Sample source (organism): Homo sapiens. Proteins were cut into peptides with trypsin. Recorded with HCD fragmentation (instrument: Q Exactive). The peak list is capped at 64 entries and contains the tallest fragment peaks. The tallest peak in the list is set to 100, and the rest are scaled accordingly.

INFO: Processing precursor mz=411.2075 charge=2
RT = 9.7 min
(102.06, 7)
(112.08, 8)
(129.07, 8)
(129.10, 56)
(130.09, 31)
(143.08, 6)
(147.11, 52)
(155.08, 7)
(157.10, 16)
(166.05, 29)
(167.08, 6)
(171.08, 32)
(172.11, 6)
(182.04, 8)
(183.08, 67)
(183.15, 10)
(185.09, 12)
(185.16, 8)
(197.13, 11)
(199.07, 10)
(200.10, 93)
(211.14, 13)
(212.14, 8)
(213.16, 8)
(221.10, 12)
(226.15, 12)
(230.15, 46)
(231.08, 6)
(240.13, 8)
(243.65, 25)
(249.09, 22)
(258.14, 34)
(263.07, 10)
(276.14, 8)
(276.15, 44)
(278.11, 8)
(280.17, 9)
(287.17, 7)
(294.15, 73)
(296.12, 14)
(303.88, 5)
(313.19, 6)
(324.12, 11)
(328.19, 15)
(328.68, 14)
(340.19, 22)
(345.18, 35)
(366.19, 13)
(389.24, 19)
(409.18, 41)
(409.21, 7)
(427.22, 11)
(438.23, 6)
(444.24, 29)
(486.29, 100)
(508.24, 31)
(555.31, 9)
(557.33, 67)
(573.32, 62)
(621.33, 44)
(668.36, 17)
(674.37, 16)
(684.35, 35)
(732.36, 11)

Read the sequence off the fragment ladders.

Neutral precursor mass: 820.400 Da, from m/z 411.2075 at charge 2+.

From a start of water plus a proton (19.018), the y ions read from the C-terminal end:
y1 147.11: +128.09 = K
y2 276.15: +129.04 = E
y3 389.24: +113.09 = L/I
y4 486.29: +97.05 = P
y5 573.32: +87.03 = S
y6 674.37: +101.05 = T
Beyond the last y ion, up to the whole peptide (MH+): 147.04 = M(+15.99)

The peptide assignment is M(+15.99)TSPLEK, for which the calculated mass is 820.400 Da. Note that the steps do not separate L from I.

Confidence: 99%
Assignments: imm(E) 102.06, y1-H2O 129.10, y1-NH3 130.09, y1 147.11, b2-CH4SO 185.09, a2 221.10, b2-H2O 231.08, y4++ 243.65, b2 249.09, y2-H2O 258.14, y2 276.15, y5++ 287.17, y6-H2O++ 328.68, int. PLE 340.19, y3 389.24, int. SPLE 427.22, y4 486.29, y5-H2O 555.31, y5 573.32, y6 674.37